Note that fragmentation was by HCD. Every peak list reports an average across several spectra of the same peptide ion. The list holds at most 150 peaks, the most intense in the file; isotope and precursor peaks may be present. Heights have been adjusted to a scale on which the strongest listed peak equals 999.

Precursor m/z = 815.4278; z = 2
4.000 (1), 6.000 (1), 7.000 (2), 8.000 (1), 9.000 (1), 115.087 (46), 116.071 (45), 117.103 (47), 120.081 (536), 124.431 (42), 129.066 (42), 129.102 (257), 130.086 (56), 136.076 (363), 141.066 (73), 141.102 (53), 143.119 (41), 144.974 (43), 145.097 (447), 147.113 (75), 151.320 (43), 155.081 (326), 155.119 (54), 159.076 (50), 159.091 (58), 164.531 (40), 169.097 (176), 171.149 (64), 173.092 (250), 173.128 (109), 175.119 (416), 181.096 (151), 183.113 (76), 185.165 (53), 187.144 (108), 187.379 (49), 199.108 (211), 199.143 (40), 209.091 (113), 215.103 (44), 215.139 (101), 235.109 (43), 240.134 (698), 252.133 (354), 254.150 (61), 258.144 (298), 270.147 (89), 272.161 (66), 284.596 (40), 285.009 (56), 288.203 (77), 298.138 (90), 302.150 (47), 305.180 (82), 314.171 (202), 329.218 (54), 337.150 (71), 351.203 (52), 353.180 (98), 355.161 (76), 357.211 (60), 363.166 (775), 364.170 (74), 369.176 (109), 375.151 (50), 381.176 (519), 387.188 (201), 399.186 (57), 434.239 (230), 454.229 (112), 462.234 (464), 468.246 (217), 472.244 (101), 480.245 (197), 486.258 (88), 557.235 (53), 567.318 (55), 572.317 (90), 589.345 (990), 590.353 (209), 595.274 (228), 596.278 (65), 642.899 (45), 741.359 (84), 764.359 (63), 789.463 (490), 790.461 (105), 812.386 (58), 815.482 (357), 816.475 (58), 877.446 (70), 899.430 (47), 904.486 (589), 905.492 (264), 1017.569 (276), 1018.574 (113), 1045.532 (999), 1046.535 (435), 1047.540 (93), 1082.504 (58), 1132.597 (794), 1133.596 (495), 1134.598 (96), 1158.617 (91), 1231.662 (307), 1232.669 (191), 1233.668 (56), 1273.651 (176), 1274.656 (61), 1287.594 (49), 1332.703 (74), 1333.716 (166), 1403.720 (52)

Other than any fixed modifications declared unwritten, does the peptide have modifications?
No, none to report.

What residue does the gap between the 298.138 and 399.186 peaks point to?
The two peaks differ by 101.048; this matches threonine (T), residue mass 101.048.

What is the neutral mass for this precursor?
(m/z − 1.00728) × 2 = 1628.841 Da.

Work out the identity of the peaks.
589.35 = y5, 1132.60 = y10, 904.49 = y8, 120.08 = immonium F, 381.18 = b4-H2O, 1133.60 = y10 13C, 789.46 = y7, 175.12 = y1, 1231.66 = y11, 1017.57 = y9, 905.49 = y8 13C, 595.27 = b6-H2O, 199.11 = a2, 590.35 = y5 13C, 387.19 = internal ATVD, 480.25 = b5-H2O, 1232.67 = y11 13C, 209.09 = b2-H2O, 1018.57 = y9 13C, 790.46 = y7 13C, 1134.60 = y10 13C2, 572.32 = y5-NH3, 298.14 = b3, 270.15 = a3, 288.20 = y2, 1332.70 = y12, 272.16 = internal ATV, 596.28 = b6-H2O 13C, 254.15 = internal ATV-H2O, 399.19 = b4, 1233.67 = y11 13C2, 302.15 = internal PGF

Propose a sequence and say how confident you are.
EPATVDIDSIPGFIR (99%)

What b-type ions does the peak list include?
b3 and b4.

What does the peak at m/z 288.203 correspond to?
Identity of m/z 288.203: y2 - the last 2 residues (IR), charge 1+.

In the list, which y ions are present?
y1, y2, y5, y7, y8, y9, y10, y11 and y12.

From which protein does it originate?
L-serine dehydratase 1 (sdaA, P16095), residues 74 to 88.